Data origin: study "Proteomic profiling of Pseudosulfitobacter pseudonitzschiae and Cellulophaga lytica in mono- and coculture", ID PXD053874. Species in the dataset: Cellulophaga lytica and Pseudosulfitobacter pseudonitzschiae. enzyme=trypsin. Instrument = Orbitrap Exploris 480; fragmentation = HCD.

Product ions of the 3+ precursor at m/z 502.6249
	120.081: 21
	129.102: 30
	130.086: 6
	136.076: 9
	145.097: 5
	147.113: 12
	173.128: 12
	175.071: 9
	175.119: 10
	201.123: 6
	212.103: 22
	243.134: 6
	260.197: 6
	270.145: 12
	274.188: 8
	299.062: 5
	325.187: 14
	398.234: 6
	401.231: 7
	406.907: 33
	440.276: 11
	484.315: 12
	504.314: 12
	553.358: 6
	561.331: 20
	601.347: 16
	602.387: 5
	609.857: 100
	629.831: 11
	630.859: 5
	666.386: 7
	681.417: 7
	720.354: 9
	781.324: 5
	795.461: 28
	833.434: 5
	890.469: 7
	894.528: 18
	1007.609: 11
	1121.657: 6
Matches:
1) SSIPNLVNQIHKR (99%)
Modified residues: none | Chemical formula: C65H112N22O19 | Theoretical neutral mass: 1504.8474 Da | Mass error: +3.6 ppm | Explained intensity: 66% | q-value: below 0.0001
Ion assignments:
173.128: int SI-CO
175.071: b2
175.119: y1
201.123: int SI
212.103: int PN
270.145: b3-H2O
325.187: int IPN
398.234: y6^2+
406.907: y10^3+
440.276: y3
504.314: y8^2+
553.358: y4
561.331: y9^2+
601.347: y10-NH3^2+
609.857: y10^2+
681.417: y5
795.461: y6
894.528: y7
1007.609: y8
1121.657: y9